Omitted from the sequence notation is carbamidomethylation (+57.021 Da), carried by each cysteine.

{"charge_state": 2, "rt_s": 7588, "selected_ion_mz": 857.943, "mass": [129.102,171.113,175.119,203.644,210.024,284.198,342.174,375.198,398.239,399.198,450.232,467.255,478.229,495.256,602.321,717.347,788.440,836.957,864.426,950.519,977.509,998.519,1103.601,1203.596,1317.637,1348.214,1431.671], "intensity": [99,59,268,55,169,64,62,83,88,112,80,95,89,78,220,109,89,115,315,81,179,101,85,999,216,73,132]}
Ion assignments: 175.119 (y1 +R), 375.198 (y3 +AE), 602.321 (y5 +NL), 717.347 (y6 +D), 864.426 (y7 +F), 977.509 (y8 +L), 1203.596 (y10 +PE), 1317.637 (y11 +N), 1431.671 (y12 +N), 171.113 (b2 +IG), 284.198 (b3 +I), 398.239 (b4 +N), 998.519 (b9), 495.256 (b5-NH3), 342.174 (int INN), 399.198 (int GINN)
Rank 1: IGINNPELFDNLAER 99%
Mods: none
Molecular formula: C75H119N21O25
Monoisotopic mass: 1713.8686 Da
Share of listed intensity explained: 75%
Neutral mass: 1713.871 Da
Order taken from the database: I1-G2, P6-E7, N11-L12, A13-E14

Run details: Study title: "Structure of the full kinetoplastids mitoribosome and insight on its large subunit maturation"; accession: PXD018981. Species in the dataset: Leishmania tarentolae and Trypanosoma cruzi cruzi. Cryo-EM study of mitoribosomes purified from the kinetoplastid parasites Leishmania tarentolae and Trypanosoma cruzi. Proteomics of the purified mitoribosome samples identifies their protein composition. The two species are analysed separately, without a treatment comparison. Digestion: trypsin. Acquisition was done on Q Exactive.